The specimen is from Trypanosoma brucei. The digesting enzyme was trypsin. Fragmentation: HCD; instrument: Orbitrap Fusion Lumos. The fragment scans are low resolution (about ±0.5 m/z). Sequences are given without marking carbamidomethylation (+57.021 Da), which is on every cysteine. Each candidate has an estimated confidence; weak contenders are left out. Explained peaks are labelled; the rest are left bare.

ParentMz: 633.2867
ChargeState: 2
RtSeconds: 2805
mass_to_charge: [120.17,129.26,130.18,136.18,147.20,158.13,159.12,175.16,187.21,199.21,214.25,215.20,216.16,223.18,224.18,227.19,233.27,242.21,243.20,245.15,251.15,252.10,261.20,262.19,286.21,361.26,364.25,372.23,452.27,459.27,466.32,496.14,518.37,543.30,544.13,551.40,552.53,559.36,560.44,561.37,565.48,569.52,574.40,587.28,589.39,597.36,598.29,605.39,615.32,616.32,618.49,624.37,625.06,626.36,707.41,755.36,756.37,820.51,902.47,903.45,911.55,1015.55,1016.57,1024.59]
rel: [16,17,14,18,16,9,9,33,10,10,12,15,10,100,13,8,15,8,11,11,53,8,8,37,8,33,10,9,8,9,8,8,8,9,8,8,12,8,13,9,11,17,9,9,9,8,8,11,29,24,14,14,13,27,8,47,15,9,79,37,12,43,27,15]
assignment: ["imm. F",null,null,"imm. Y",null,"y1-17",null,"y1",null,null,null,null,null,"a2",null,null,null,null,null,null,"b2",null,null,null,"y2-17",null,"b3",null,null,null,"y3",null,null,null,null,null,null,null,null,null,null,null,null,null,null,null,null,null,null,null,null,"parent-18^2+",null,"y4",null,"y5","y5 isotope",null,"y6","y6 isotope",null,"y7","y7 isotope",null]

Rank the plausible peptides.
SYLFECYQR
Estimated confidence: 0.99
Also possible: none in contention